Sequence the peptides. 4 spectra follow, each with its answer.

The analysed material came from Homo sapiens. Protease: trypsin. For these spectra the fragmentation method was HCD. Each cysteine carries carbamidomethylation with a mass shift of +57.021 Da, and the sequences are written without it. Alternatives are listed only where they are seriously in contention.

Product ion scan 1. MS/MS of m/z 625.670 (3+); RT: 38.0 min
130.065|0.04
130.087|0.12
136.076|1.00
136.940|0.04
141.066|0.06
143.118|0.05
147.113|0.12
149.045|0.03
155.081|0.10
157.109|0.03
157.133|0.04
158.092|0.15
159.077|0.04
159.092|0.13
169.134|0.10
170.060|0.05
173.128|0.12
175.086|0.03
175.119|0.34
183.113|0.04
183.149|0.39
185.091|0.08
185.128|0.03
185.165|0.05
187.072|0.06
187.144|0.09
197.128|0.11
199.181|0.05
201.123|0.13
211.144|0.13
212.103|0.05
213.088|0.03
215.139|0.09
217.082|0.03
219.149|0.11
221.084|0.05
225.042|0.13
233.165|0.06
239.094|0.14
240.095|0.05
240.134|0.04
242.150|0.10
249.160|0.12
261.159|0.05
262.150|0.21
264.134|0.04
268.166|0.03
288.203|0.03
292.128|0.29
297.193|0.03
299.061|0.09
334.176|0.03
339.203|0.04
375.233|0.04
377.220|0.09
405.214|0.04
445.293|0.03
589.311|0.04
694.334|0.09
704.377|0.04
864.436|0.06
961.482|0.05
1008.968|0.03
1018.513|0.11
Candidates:
  AGYIIPLQGPGLTTTESR picked at isotope +1	85%
  none of these	15%
Residues the ladder does not order: A1-Y3, I5-Q8, G11-L12, T13-E16
Assignments:
ion	m/z
Imm-Y	136.08
y1-H2O	157.11
y1-NH3	158.09
y1	175.12
int(GPG)	212.10
y2	262.15
a3	264.13
int(PGL)	268.17
b3	292.13
int(GYI)	334.18
int(PLQ)	339.20
a4	377.22
b4	405.21
y6	694.33
y8	864.44
y9	961.48
y10	1018.51

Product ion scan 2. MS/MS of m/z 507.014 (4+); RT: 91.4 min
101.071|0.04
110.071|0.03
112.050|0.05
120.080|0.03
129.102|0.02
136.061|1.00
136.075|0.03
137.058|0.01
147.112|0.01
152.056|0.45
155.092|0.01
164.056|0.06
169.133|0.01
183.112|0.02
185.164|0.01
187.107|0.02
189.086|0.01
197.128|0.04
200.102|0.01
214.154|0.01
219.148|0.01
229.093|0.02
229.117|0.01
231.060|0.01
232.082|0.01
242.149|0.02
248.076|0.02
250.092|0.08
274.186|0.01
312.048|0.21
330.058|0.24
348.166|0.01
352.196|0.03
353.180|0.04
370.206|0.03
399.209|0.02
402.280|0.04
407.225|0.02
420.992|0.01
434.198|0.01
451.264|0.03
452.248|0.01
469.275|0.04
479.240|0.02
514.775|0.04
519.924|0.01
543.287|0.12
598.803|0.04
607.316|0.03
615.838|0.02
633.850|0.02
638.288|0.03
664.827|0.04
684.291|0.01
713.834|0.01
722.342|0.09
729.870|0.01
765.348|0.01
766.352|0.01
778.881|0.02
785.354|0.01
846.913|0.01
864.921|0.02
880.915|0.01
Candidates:
  QLQVLDDQGPEREDVRK	99%
Residues the ladder does not order: Q1-L2, P10-D14, V15-R16
Assignments:
ion	m/z
a1	101.07
y1-H2O	129.10
y1	147.11
a2	214.15
b2	242.15
b3-H2O	352.20
b3-NH3	353.18
b3	370.21
y3	402.28
b4-H2O	451.26
b4-NH3	452.25
b4	469.28
y8 2+	514.78
y9 2+	543.29
y10-NH3 2+	598.80
y10 2+	607.32
y11 2+	664.83
y12-NH3 2+	713.83
y12 2+	722.34
y13 2+	778.88

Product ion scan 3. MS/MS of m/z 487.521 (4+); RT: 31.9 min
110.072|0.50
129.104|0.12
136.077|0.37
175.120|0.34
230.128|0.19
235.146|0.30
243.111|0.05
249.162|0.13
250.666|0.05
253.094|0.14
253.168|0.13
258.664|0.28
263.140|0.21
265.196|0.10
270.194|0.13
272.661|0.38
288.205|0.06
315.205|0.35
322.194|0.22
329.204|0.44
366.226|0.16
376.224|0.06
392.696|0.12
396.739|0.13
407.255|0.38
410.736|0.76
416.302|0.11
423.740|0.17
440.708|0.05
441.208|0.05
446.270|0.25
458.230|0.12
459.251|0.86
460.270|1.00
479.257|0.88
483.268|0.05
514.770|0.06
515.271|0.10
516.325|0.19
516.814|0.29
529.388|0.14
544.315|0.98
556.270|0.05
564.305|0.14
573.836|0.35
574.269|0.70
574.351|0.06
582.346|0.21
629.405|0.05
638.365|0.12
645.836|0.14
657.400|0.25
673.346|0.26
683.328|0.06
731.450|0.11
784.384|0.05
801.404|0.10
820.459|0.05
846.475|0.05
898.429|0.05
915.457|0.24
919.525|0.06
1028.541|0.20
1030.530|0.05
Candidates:
  IRHHIYVLNQVDHFR	99%
Residues the ladder does not order: I1-R2
Assignments:
ion	m/z
Imm-H	110.07
Imm-Y	136.08
y1	175.12
y3 2+	230.13
int(YV-CO)	235.15
int(NQ)	243.11
int(DH)	253.09
b2-NH3	253.17
int(YV)	263.14
b2	270.19
b4 2+	272.66
y2	322.19
b5 2+	329.20
int(IYV)	376.22
y6-NH3 2+	392.70
b3	407.26
b6 2+	410.74
y7 2+	458.23
y3	459.25
b7 2+	460.27
p-NH3 4+	483.27
y8 2+	514.77
b8 2+	516.81
b4	544.32
y4-H2O	556.27
y9 2+	564.31
b9 2+	573.84
y4	574.27
a5	629.41
y10 2+	645.84
b5	657.40
y5	673.35
y6-NH3	784.38
y6	801.40
b6	820.46
y7-NH3	898.43
y7	915.46
b7	919.53
y8	1028.54

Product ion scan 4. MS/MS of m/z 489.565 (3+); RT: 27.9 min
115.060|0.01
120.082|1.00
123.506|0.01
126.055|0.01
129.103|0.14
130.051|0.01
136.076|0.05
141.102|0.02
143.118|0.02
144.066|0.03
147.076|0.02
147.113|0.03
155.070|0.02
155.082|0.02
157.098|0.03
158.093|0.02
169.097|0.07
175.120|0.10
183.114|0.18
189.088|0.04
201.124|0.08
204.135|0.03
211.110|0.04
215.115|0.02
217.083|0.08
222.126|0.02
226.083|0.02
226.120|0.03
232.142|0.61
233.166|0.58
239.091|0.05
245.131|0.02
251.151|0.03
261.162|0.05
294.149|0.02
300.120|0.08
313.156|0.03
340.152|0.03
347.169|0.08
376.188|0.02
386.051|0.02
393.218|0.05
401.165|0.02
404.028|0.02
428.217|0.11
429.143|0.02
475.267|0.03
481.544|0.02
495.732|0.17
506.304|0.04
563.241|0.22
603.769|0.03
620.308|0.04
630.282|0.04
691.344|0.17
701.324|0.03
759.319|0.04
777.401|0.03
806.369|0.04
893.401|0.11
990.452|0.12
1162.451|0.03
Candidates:
  FLN(deam)TPSDKSEDGR	99%
Residues the ladder does not order: F1-L2, S9-E10
Assignments:
ion	m/z
Imm-F	120.08
y1-NH3	158.09
y1	175.12
int(N(deam)T-CO)	189.09
y2-NH3	215.12
int(N(deam)T)	217.08
y2	232.14
a2	233.17
b2	261.16
int(PSD)	300.12
y3	347.17
b3	376.19
int(PSDK)	428.22
y9 2+	495.73
y5	563.24
y11 2+	603.77
y6	691.34
b7-NH3	759.32
y7	806.37
y8	893.40
y9	990.45